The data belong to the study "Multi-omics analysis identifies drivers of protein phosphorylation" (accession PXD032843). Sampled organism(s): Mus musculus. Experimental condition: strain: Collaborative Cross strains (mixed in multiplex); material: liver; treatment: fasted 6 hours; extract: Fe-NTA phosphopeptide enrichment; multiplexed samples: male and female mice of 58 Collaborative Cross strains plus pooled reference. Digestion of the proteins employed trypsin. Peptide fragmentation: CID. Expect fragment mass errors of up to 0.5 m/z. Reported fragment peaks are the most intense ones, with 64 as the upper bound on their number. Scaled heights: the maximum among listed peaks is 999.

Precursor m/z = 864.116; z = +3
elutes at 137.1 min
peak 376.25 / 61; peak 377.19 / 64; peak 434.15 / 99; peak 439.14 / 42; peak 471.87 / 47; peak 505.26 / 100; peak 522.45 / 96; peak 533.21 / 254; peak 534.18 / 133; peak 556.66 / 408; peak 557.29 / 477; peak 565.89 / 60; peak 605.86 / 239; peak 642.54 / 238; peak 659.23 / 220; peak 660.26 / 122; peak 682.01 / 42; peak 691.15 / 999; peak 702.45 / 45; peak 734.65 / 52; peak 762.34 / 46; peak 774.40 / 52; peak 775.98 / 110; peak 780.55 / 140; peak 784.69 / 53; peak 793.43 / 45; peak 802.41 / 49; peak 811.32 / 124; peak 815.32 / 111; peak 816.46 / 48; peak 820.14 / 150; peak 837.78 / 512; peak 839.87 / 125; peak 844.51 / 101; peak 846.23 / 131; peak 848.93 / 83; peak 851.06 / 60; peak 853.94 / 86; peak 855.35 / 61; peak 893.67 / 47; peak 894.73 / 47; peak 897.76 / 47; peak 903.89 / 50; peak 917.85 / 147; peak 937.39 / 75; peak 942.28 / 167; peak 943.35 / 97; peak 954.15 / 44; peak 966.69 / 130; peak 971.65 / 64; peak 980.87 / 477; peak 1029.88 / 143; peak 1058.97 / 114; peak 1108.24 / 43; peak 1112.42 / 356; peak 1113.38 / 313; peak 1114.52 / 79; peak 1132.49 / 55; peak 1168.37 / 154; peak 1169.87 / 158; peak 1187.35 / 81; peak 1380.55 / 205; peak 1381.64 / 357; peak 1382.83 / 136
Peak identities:
m/z 376.25: y1
m/z 659.23: y3
m/z 942.28: y6
m/z 471.87: y6++
m/z 642.54: y9++
m/z 1380.55: y10
m/z 691.15: y10++
m/z 774.40: y11++
m/z 980.87: y15++
m/z 377.19: b1
m/z 434.15: b2
m/z 533.21: b3
m/z 522.45: b8++
m/z 605.86: b9++
m/z 966.69: b16++
m/z 1112.42: b9-H3PO4
m/z 557.29: b9-H3PO4++
m/z 702.45: b12-H3PO4++
m/z 775.98: b13-H3PO4++
m/z 917.85: b16-H3PO4++
m/z 1058.97: b18-H3PO4++
m/z 505.26: a3
m/z 1029.88: y16++ or y17-H3PO4++
m/z 660.26: y3 iso1
m/z 943.35: y6 iso1
m/z 1113.38: b9-H3PO4 iso1
Candidate peptides:
1. [+229.1629]-FGVPAEGRS[+79.9663]PPPFPGEPWK[+229.1629] | confident, 99%
Modifications: a TMT 6/10/11-plex tag on the N-terminus, phosphorylation on S9 and a TMT 6/10/11-plex tag on K19
Elemental formula: C114[13C]8H179N26[15N]2O32P
Theoretical neutral mass: 2589.3187 Da
Bonds covered: 10 of 18
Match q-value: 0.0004
Species: Mus musculus
Observed mass: 2589.326 Da
Order taken from the database: A5-R8, P11-F13, P14-E16, P17-W18